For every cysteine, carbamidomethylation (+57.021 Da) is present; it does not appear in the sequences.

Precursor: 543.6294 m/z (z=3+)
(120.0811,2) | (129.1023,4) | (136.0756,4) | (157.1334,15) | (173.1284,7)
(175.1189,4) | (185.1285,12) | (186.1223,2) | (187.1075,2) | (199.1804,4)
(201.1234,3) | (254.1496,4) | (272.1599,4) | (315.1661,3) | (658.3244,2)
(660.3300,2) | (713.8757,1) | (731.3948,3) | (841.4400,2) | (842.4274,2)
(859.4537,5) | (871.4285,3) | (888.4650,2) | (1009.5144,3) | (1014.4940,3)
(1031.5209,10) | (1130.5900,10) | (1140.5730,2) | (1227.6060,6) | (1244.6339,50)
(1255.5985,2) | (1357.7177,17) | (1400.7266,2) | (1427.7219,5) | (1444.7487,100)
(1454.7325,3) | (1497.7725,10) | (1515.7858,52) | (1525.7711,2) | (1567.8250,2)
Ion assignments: 157.1334 is a2; 173.1284 is SI-CO internal; 175.1189 is y1; 185.1285 is b2; 201.1234 is SI internal; 254.1496 is b3-H2O; 272.1599 is b3; 315.1661 is SIN internal; 658.3244 is y5-NH3; 713.8757 is y12-H2O 2+; 888.4650 is y7; 1014.4940 is y8-NH3; 1031.5209 is y8; 1130.5900 is y9; 1227.6060 is y10-NH3; 1244.6339 is y10; 1357.7177 is y11; 1427.7219 is y12-NH3; 1444.7487 is y12; 1497.7725 is y13-H2O; 1515.7858 is y13
Rank 1: LASINVE[Methyl]NVETNRR - very likely
Elemental formula: C67H117N23O24; Precursor error: +1.3 ppm; Intensity explained: 87%; Cleavages seen: 8 of 13; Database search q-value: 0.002; Neutral mass: 1627.866 Da; Order not fixed by the main ion series: N8-R13

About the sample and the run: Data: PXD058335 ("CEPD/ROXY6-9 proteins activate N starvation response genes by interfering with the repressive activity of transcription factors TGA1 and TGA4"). The material is from Arabidopsis thaliana. The sample: strain: Col-0; material: root; treatment: biotin 150 µM, 1 h; extract: streptavidin pull-down of biotinylated proteins. The protease used was trypsin. The mass spectrometer used for acquisition was Q Exactive HF. Fragments with a clear isotope pattern were recalculated as singly charged ions.